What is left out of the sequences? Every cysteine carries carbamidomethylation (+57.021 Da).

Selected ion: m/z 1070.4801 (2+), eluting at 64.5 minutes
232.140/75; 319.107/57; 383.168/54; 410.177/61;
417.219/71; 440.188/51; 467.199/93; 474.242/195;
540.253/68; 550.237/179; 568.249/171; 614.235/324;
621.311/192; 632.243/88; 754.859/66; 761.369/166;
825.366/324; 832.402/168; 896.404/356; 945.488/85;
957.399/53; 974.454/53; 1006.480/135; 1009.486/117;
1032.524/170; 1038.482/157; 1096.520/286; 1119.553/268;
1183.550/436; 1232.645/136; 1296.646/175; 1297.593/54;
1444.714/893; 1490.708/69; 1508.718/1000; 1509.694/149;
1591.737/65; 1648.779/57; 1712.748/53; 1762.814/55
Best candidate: GAGGAGGGM[+15.9949]PDLSSLAGM[+15.9949]FGGGAGR
Estimated probability: 99%
Chemical formula: C86H138N28O32S2; Error: -0.8 ppm; Explained intensity: 89%; Bond coverage: 11 of 24; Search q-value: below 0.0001; From protein: SGTA homodimerisation domain-containing protein (SMACR_03770, A0A8S8ZHQ7); Location: 283-307; Precursor neutral mass: 2138.946 Da; Order not fixed by the main ion series: G1-M9, P10-D11, G17-M18, G21-A23, G24-R25
Interpreted peaks:
y2 232.140
internal GGGM[+15.9949] 319.107
b7-H2O 410.177
y5 417.219
b8-H2O 467.199
y6 474.242
y12-NH3++ 540.253
b9-CH4SO 568.249
b9-H2O 614.235
y7 621.311
b9 632.243
y16++ 754.859
y9-CH4SO 761.369
y9 825.366
y10-CH4SO 832.402
y10 896.404
y11-CH4SO 945.488
y11 1009.486
y12-CH4SO 1032.524
p-CH4SO++ 1038.482
y12 1096.520
y13-CH4SO 1119.553
y13 1183.550
y14-CH4SO 1232.645
y14 1296.646
b16-H2O 1297.593
y16-CH4SO 1444.714
y16-H2O 1490.708
y16 1508.718
y18-CH4SO 1648.779
y20-CH4SO 1762.814

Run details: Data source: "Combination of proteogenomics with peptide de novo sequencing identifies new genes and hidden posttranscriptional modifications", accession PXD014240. The sample was sourced from Sordaria macrospora. The digestion used trypsin.